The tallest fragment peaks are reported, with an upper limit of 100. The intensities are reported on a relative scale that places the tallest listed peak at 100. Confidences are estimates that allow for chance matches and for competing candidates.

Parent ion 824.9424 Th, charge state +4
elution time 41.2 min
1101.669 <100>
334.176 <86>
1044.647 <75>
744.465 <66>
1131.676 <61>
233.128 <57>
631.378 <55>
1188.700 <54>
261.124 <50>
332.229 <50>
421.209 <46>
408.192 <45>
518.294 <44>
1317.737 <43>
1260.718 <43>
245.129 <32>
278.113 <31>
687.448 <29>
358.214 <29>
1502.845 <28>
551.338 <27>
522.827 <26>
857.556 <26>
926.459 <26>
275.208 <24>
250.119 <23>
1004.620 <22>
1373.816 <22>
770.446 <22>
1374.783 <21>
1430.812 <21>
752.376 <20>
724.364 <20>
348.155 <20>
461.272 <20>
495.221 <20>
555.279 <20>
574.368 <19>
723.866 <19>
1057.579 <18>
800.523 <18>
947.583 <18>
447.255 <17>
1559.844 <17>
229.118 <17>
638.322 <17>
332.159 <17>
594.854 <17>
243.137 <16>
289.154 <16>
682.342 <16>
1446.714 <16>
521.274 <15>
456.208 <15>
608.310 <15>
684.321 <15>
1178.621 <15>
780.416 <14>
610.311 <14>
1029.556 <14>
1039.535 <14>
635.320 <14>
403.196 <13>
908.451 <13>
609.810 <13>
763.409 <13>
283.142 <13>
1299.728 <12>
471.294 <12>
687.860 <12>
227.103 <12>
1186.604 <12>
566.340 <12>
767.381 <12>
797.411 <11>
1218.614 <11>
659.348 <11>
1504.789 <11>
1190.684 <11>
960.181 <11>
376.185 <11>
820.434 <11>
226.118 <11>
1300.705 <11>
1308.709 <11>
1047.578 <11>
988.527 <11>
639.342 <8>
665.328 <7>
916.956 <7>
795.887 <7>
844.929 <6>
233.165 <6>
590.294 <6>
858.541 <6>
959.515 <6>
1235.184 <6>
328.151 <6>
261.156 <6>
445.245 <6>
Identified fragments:
m/z 332.229: y_2 +K[+57.0215]K
m/z 447.255: y_3 +D
m/z 518.294: y_4 +A
m/z 631.378: y_5 +L
m/z 744.465: y_6 +L
m/z 857.556: y_7 +I
m/z 1004.620: y_8 +F
m/z 1101.669: y_9 +P
m/z 551.338: y_9^2+
m/z 1188.700: y_10 +S
m/z 594.854: y_10^2+
m/z 1317.737: y_11 +E
m/z 1430.812: y_12 +L
m/z 1559.844: y_13 +E
m/z 1057.579: y_19^2+
m/z 1178.621: y_21^2+ +NK
m/z 1235.184: y_22^2+ +I
m/z 1308.709: y_23^2+ +F
m/z 959.515: y_25^3+ +PY
m/z 988.527: y_26^3+ +S
m/z 334.176: b_3 +GYL
m/z 421.209: b_4 +S
m/z 1299.728: y_11-H2O
m/z 1300.705: y_11-NH3
m/z 403.196: b_4-H2O
m/z 820.434: p-H2O^4+
m/z 328.151: int(PET)
m/z 332.159: int(SPF)
m/z 348.155: int(SPY)
m/z 358.214: int(PFI)
m/z 408.192: int(PYF)
m/z 445.245: int(SPFI)
m/z 456.208: int(PETGA)
m/z 471.294: int(PFIL)
m/z 495.221: int(SPYF)
m/z 521.274: int(PYFI)
m/z 555.279: int(PETGAV)
m/z 635.320: int(PYFIN)
m/z 763.409: int(PYFINK)
Best match: GYLSPYFINKPETGAVELESPFILLADK[+57.0215]K, probability 0.50; else GYLSPYFINKPETGAVELESPFILLAD[+57.0215]KK, probability 0.20; else GYLSPYFINKPETGAVELESPFILLADKK[+57.0215], probability 0.05; else anything else, probability 0.25
Localization is not certain.
Neutral mass: 3295.740 Da

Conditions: The protease used was trypsin. Which instrument and fragmentation? Q Exactive and HCD.